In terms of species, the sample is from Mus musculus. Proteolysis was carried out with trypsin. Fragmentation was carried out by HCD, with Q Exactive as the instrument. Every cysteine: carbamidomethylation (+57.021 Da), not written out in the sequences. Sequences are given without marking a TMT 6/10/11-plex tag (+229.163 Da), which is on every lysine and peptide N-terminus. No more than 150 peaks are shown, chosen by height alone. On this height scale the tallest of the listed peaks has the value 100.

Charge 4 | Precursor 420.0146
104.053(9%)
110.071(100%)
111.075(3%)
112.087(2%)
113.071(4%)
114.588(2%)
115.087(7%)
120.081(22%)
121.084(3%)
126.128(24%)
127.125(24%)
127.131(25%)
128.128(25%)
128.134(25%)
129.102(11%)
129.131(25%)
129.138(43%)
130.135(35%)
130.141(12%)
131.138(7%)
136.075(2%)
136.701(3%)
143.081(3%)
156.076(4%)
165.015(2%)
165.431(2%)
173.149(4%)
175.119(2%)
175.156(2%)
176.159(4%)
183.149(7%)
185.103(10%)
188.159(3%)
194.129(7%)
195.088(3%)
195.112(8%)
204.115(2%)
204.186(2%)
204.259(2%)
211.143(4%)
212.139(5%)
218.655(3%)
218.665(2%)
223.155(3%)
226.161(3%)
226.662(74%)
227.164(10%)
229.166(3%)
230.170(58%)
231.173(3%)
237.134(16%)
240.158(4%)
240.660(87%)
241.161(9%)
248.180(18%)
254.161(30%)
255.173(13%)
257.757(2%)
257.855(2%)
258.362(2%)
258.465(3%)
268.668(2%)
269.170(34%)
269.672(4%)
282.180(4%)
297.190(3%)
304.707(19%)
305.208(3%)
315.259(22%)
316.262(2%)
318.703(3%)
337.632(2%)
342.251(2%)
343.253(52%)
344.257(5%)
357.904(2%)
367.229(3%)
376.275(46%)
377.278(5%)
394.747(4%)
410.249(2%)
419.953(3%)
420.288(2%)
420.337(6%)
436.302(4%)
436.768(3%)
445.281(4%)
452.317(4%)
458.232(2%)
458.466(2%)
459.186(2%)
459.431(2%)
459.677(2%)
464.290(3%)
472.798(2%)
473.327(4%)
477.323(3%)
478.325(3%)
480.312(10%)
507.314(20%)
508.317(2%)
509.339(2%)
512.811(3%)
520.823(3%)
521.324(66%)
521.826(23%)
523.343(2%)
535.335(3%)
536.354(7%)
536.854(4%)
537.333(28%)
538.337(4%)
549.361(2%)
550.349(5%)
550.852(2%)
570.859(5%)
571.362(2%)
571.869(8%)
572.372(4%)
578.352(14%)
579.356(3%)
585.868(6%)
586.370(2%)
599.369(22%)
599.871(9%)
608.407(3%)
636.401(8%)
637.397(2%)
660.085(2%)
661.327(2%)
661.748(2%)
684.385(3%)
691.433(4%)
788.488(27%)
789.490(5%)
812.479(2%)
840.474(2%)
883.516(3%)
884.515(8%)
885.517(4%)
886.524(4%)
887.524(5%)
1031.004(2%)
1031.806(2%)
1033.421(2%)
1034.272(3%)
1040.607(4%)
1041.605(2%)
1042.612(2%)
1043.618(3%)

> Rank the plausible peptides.
LHGVPRPLAMK
ID confidence: firm

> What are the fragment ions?
376.28 y1, 507.31 y2, 254.16 y2^2, 578.35 y3, 691.43 y4, 788.49 y5, 394.75 y5^2, 472.80 y6^2, 521.32 y7^2, 570.86 y8^2, 599.37 y9^2, 343.25 b1, 480.31 b2, 240.66 b2^2, 537.33 b3, 269.17 b3^2, 636.40 b4, 318.70 b4^2, 367.23 b5^2, 445.28 b6^2, 297.19 b6^3, 550.35 b8^2, 585.87 b9^2, 512.81 y7-NH3^2, 436.77 b6-NH3^2, 315.26 a1, 452.32 a2, 509.34 a3, 608.41 a4, 183.15 internal-PL-CO, 195.09 internal-HG, 211.14 internal-PL, 282.18 internal-PLA, 410.25 internal-GVPR, 535.34 internal-PRPLA, 104.05 Imm-M, 110.07 Imm-H, 112.09 Imm-R-NH3, 230.17 whole tag, 126.13 tag reporter, 127.13 tag reporter, 127.13 tag reporter, 128.13 tag reporter, 128.13 tag reporter, 129.13 tag reporter, 129.14 tag reporter, 130.14 tag reporter, 130.14 tag reporter, 131.14 tag reporter, 111.08 Imm-H+i, 231.17 whole tag+i, 241.16 b2^2+i, 269.67 b3^2+i, 316.26 a1+i, 344.26 b1+i, 377.28 y1+i, 508.32 y2+i, 521.83 y7^2+i, 538.34 b3+i, 550.85 b8^2+i, 571.36 y8^2+i, 579.36 y3+i, 586.37 b9^2+i, 599.87 y9^2+i, 789.49 y5+i

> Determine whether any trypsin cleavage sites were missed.
No site was missed.